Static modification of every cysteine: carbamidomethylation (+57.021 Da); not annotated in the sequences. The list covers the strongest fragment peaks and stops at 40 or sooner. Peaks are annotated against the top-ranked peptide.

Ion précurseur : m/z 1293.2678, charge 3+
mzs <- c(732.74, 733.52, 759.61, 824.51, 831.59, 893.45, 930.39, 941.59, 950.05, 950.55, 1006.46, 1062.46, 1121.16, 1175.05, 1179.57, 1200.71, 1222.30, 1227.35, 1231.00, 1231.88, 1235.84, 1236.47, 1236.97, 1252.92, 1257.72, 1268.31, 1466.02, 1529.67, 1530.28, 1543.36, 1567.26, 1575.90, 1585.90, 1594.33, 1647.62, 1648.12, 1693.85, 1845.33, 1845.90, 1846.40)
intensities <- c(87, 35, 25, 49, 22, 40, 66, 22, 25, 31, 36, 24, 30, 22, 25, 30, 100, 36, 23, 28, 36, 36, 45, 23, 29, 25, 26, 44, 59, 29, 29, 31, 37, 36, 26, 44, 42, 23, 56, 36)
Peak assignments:
- 1062.46: y9
- 893.45: y16++
- 950.05: y17++
- 1006.46: y18++
- 1121.16: y20++
- 1235.84: y23++
- 824.51: y23+++
- 1529.67: y28++
- 1222.30: y33+++
- 1466.02: b27++
Best candidate: TLMM(+15.99)SLQDDDQNAGTTQIIAKPTPNDDDTPFQPSR
Probability correct: 0.30
Other contenders: TLM(+15.99)MSLQDDDQNAGTTQIIAKPTPNDDDTPFQPSR (prob. 0.30)
The fragments leave the site open.
Observed mass: 3876.782 Da

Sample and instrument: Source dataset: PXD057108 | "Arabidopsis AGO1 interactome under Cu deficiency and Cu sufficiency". Sampled organism(s): Arabidopsis thaliana. The study searches for proteins interacting with ARGONAUTE 1 (AGO1) in Arabidopsis seedlings grown under copper deficiency or copper sufficiency. Twin-Strep-tagged AGO1 complexes from independent transgenic lines were affinity purified and identified by tandem MS, with a TST-GFP line as a control for nonspecific binding. Recorded for this sample: strain: Col-0; material: seedlings; time: 12 days growth; extract: Strep-Tactin affinity purification of TST-AGO1 complexes. Proteolytic enzyme: trypsin. The mass spectrometer used was Orbitrap Fusion, with CID as the fragmentation method. Fragment m/z values are accurate only to about 0.5.